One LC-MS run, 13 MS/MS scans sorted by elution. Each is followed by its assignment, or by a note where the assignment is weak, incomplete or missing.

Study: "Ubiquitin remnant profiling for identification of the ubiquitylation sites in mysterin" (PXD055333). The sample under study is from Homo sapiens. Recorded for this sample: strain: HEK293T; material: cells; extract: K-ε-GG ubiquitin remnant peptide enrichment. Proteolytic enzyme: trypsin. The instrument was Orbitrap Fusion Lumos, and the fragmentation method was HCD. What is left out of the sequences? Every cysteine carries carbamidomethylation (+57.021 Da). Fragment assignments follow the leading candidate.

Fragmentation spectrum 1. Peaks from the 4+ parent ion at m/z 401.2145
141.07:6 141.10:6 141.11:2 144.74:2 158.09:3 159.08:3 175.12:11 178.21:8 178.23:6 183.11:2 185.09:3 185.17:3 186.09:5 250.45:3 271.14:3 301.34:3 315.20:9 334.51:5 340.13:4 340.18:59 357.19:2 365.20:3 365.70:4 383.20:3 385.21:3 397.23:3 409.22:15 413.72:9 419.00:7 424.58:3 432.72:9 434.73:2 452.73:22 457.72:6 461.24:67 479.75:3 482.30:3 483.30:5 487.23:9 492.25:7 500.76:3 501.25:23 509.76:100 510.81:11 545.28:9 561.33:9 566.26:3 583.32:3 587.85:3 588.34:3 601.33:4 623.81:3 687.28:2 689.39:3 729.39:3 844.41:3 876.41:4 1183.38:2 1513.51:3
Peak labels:
175.12: y1 +R
365.70: y6++
409.22: y7++ +S
452.73: y8++ +S
501.25: y9++ +P
334.51: y9+++
623.81: y12++ +GTS
601.33: b5
158.09: y1-NH3
383.20: y3-NH3
357.19: y6-NH3++
492.25: y9-H2O++
583.32: b5-H2O
Interpretation: LK(gg)GTSPSSSSRPQR
Probability: 90%

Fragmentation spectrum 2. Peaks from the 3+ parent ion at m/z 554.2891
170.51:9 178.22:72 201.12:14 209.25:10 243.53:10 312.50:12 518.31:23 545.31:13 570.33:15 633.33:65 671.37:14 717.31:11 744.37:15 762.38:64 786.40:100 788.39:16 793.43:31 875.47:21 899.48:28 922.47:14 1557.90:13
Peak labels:
518.31: y3 +TK(gg)R
633.33: y4 +D
762.38: y5 +E
875.47: y6 +L
570.33: b6
671.37: b7 +T
786.40: b8 +D
899.48: b9 +L
744.37: y5-H2O
201.12: int(TV)
Interpretation: KGPSTVTDLEDTK(gg)R
Probability: 90%

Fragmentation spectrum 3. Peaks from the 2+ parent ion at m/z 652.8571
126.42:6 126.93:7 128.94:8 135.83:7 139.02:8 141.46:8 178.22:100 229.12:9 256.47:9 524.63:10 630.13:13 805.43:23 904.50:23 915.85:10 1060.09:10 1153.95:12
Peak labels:
805.43: y7
904.50: y8 +V
Interpretation: ASK(gg)VSVETLEK
Probability: 60%

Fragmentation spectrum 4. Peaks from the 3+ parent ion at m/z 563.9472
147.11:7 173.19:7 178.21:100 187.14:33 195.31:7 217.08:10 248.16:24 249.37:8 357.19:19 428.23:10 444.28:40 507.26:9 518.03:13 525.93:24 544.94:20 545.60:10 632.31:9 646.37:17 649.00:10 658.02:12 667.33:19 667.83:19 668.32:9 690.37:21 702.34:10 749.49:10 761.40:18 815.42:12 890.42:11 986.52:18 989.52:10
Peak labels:
147.11: y1 +K
248.16: y2 +T
444.28: y4 +PV
761.40: y6 +WM
667.33: y11++
525.93: y12+++ +K(gg)
544.94: y13+++ +G
357.19: b3 +GGK(gg)
428.23: b4 +A
667.83: y11++ M+1
Interpretation: GGK(gg)AEDKEWMPVTK
Probability: 90%

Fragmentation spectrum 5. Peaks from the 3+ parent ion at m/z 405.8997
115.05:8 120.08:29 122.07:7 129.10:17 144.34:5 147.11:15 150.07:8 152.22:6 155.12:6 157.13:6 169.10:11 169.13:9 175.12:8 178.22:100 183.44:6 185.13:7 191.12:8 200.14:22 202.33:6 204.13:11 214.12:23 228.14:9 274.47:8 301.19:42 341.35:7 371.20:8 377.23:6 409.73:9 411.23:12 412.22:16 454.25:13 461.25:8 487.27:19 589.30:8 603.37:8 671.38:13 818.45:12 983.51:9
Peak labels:
147.11: y1 +K
204.13: y2 +G
301.19: y3 +P
671.38: y5 +K(gg)Q
818.45: y6 +F
409.73: y6++
214.12: b2 +VN
129.10: y1-H2O
411.23: y4-H2O
412.22: y4-NH3
120.08: imm F
Interpretation: VNLAFK(gg)QPGK
Probability: 99%

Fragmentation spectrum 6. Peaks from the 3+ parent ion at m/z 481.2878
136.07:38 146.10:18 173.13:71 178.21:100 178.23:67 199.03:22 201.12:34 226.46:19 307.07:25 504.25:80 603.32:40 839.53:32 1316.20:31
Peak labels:
504.25: y5
603.32: y6 +V
201.12: b2 +SL
839.53: b7
173.13: a2
Interpretation: SLLLK(gg)AVVSGNAR
Probability: 90%

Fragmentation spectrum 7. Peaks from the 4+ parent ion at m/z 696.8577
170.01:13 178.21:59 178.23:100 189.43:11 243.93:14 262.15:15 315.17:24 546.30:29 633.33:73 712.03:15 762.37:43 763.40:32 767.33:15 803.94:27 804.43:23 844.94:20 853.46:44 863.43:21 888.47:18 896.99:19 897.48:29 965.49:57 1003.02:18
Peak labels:
262.15: y2 +SR
546.30: y5 +GNI
633.33: y6 +S
762.37: y7 +E
863.43: y8 +T
803.94: b12++
853.46: b13++ +V
896.99: b14++ +S
844.94: b13-NH3++
888.47: b14-NH3++
1003.02: b16-H2O++
315.17: int(NIS)
897.48: b14++ M+1
Interpretation: KSPHLEK(gg)FHQFLVSETESGNISR
Probability: 50%
Competing matches: K(gg)SPHLEKFHQFLVSETESGNISR [35%]
The site of the modification is ambiguous.

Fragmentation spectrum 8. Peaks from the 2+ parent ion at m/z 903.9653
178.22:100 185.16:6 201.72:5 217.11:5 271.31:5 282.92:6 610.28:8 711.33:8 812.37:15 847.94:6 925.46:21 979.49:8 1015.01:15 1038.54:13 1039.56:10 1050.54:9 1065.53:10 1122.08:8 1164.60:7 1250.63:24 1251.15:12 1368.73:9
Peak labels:
610.28: y5
711.33: y6 +T
812.37: y7 +T
925.46: y8 +L
1038.54: y9 +I
Interpretation: (pyro)-QTVQSK(gg)ILTTGENYK
Probability: 90%

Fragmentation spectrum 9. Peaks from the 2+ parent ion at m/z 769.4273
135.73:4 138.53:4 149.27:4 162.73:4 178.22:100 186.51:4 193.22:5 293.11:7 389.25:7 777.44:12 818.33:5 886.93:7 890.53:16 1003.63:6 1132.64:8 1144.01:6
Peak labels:
389.25: y2 +K(gg)K
777.44: y6
890.53: y7 +I
1003.63: y8 +I
1132.64: y9 +E
293.11: b2 +EY
Interpretation: EYIEIITSSIK(gg)K
Probability: 95%

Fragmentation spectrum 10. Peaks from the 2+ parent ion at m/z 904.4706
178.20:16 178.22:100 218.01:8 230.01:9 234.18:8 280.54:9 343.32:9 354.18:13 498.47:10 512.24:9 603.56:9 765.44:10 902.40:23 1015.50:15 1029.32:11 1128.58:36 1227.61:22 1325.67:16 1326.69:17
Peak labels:
902.40: y7
1015.50: y8 +L
1128.58: y9 +I
1326.69: y11 +VV
354.18: b2 +(pyro)-QK(gg)
Interpretation: (pyro)-QK(gg)QVVILSQDSFYR
Probability: 90%

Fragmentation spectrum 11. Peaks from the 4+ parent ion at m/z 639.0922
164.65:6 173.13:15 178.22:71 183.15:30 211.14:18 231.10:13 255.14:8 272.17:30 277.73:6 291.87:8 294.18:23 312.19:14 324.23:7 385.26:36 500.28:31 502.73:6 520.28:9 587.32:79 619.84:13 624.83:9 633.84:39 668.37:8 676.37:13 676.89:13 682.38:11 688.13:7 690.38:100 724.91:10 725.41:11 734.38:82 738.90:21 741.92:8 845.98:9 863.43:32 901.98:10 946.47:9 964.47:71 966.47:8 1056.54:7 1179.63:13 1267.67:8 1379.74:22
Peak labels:
272.17: y2 +PR
385.26: y3 +I
500.28: y4 +D
587.32: y5 +S
734.38: y6 +F
863.43: y7 +E
964.47: y8 +T
633.84: b11++
1379.74: b12 +L
690.38: b12++
738.90: b13++ +P
255.14: y2-NH3
946.47: y8-H2O
624.83: b11-H2O++
901.98: b16-NH3++
173.13: a2
183.15: int(PI-CO)
211.14: int(PI)
231.10: int(TE)
294.18: int(PIT-H2O)
312.19: int(PIT)
324.23: int(PIL)
Interpretation: VTGNFK(gg)HASPILPITEFSDIPR
Probability: 90%

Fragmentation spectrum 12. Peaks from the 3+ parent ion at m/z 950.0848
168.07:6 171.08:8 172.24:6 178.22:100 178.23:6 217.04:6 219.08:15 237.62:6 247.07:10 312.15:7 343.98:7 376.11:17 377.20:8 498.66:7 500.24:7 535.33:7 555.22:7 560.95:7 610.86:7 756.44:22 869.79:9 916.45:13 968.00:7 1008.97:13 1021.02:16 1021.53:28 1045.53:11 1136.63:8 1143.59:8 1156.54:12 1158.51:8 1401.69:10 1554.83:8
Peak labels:
756.44: y6
1143.59: y9 +VQC
247.07: b2 +DM
376.11: b3 +E
219.08: a2
Interpretation: DMEYFFGENWEEQVQCPK(gg)AAQK
Probability: 40%
Competing matches: DMEYFFGENWEEQVQCPKAAQK(gg) [20%]
The site of the modification is ambiguous.

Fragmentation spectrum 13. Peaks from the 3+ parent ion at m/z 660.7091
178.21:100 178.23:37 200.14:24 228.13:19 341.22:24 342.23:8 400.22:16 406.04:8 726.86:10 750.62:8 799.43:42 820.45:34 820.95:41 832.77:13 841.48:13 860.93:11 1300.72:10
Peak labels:
799.43: y7
400.22: y7++
820.45: y14++
228.13: b2 +NL
341.22: b3 +I
200.14: a2
820.95: y14++ M+1
Interpretation: NLIPK(gg)LTSSLPDVEALR
Probability: 90%